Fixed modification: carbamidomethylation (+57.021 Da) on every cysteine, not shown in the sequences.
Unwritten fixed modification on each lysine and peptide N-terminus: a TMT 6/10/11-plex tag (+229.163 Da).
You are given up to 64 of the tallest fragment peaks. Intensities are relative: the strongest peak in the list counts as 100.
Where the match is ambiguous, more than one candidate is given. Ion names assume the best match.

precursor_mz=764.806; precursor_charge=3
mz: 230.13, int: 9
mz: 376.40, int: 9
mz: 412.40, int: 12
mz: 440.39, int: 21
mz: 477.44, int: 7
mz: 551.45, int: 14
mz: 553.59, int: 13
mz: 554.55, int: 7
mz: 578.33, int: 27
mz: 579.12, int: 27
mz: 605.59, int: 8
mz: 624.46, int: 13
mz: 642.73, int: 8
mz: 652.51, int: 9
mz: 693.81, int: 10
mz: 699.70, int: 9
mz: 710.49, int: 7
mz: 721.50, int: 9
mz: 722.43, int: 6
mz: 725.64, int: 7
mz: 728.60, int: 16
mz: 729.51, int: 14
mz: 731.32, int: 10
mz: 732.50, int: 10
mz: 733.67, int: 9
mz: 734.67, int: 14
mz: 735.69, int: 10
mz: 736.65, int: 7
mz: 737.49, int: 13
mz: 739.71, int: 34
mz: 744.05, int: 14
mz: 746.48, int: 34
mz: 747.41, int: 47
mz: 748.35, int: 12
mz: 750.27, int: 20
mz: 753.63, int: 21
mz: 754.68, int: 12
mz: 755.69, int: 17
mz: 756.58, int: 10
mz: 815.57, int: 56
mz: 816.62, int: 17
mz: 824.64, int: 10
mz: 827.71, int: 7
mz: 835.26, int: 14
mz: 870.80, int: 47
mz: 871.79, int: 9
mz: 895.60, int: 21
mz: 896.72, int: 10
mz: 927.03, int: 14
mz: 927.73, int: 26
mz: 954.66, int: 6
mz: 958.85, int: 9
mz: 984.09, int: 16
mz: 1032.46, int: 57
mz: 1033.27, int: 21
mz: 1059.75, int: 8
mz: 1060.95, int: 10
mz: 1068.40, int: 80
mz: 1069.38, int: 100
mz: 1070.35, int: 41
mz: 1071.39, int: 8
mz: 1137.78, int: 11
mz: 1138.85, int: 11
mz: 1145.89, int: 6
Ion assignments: y5 (815.57), y14 2+ (870.80), b12 2+ (739.71), y8 2+ (578.33), b5 (753.63), b2 (440.39), b7 (895.60), y5 13C (816.62), y16 2+ (984.09), y13 2+ (835.26), y15 2+ (927.03), b4 (624.46), b3 (553.59), b5 13C (754.68), a2 (412.40), b9 (1137.78), b7 13C (896.72), b6 (824.64), y1 (376.40), b11-H2O 2+ (652.51), y10 2+ (699.70), y2 (477.44), y6-NH3 (954.66)
Best match: PLLAEAAIEALRPIQTK
Match probability: 0.99
Formula: C99[13C]8H184N24[15N]2O28 | Bond coverage: 11 of 16 | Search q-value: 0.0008 | Neutral mass: 2291.396 Da

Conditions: Species of origin: Synechococcus elongatus PCC 7942 = FACHB-805. The sample: strain: PCC 7942; time: dusk; extract: insoluble pellet fraction. The peptides result from digestion with trypsin. Setup: Orbitrap Fusion Lumos, CID. The fragment scans are low resolution (about ±0.5 m/z).